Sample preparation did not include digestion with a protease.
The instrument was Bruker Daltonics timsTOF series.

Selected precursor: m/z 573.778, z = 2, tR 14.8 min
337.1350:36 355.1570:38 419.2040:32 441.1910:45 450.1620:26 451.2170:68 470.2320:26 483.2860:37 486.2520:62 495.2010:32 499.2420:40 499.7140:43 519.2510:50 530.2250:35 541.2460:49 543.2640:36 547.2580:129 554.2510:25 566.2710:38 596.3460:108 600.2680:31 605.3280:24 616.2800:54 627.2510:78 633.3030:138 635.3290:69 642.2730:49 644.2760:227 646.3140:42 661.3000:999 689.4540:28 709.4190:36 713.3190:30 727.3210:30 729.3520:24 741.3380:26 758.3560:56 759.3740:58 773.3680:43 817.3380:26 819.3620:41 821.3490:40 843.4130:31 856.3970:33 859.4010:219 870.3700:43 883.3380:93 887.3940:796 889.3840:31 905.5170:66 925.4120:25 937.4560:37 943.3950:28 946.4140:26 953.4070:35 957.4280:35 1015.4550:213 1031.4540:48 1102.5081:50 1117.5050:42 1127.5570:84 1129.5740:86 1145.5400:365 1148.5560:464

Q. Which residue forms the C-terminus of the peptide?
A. L/I, that is, leucine or isoleucine.

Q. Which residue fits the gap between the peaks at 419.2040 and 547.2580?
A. The spacing comes out at 128.0540. That corresponds to glutamine (Q), residue mass 128.0586.

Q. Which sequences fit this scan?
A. FRDQNPEQL [99%]

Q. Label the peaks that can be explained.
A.
486.2520 → y4
419.2040 → b3 +FRD
547.2580 → b4 +Q
661.3000 → b5 +N
758.3560 → b6 +P
887.3940 → b7 +E
1015.4550 → b8 +Q
530.2250 → b4-17
644.2760 → b5-17
741.3380 → b6-17
870.3700 → b7-17
499.7140 → b8-17(2+)
633.3030 → a5
859.4010 → a7
355.1570 → internal-PEQ

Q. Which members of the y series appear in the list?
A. y4.

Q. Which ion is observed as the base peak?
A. It is b5 at m/z 661.3000: the first 5 residues (FRDQN), charge 1+.

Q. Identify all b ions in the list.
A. b3, b4, b5, b6, b7 and b8.